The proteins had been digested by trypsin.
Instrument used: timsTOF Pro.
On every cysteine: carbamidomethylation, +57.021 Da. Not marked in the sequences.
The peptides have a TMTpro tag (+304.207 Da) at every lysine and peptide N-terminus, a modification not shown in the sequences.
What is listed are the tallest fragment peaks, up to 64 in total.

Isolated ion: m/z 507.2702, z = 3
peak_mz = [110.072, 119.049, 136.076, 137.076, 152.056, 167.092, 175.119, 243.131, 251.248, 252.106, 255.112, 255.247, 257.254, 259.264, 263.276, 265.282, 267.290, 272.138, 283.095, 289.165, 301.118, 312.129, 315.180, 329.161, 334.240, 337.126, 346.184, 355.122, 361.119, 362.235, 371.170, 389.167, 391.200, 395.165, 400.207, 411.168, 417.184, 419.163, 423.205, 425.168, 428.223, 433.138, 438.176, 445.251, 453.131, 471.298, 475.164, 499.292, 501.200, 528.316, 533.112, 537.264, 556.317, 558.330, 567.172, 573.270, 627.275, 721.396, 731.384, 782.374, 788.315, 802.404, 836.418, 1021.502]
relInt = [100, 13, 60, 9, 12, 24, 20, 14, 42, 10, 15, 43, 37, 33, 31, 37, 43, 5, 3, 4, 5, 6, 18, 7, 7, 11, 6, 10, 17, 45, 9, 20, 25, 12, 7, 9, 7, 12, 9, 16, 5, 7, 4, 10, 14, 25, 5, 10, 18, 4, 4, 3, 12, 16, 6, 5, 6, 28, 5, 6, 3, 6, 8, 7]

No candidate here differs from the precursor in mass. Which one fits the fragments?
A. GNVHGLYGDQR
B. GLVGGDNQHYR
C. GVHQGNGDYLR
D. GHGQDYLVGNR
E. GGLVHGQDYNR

D (GHGQDYLVGNR). Matched b and y fragment ions: 2 for A, 2 for B, 2 for C, 12 for D and 3 for E.

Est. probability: 0.99
What each peak is: 110.072 is immonium H | 136.076 is immonium Y | 175.119 is y1+ | 272.138 is y2-NH3+ | 289.165 is y2+ | 329.161 is y3-NH3+ | 334.240 is a1+ | 346.184 is y3+ | 362.235 is b1+ | 391.200 is b5-H2O++ | 400.207 is b5++ | 428.223 is y4-NH3+ | 445.251 is y4+ | 471.298 is a2+ | 499.292 is b2+ | 528.316 is a3+ | 556.317 is b3+ | 558.330 is y5+ | 721.396 is y6+ | 782.374 is b5-NH3+ | 836.418 is y7+ | 1021.502 is y9+